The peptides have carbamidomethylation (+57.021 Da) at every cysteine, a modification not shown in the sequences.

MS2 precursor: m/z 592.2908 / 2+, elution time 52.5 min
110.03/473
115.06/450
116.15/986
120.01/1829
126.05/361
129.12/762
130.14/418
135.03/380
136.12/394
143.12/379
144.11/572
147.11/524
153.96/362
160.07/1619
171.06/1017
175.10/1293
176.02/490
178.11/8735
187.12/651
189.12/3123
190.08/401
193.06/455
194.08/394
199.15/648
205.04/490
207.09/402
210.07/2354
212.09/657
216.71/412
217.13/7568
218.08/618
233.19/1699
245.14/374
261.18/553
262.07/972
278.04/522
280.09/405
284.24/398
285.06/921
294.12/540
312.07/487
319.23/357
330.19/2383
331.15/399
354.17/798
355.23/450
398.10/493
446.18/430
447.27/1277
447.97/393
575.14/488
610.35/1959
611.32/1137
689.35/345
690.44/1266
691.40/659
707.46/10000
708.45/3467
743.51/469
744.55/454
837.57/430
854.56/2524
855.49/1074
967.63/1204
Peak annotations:
175.10 y1
262.07 y2
447.27 y4
610.35 y5
707.46 y6
854.56 y7
967.63 y8
217.13 b2
330.19 b3
245.14 y2-NH3
689.35 y6-H2O
690.44 y6-NH3
199.15 b2-H2O
312.07 b3-H2O
189.12 a2
120.01 Imm-F
136.12 Imm-Y
691.40 y6-NH3 isotope
708.45 y6 isotope
855.49 y7 isotope
Call: SELFPYGQSR (confidence 99%)
Modified residues: none
Formula: C53H78N14O17
Theoretical neutral mass: 1182.5669 Da
Precursor error: +0.1 ppm
Share of listed intensity explained: 55%
Observed mass: 1182.567 Da
Termini: one end was not made by the enzyme

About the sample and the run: Protease: trypsin. Peptides were fragmented with HCD. Expect fragment mass errors of up to 0.5 m/z.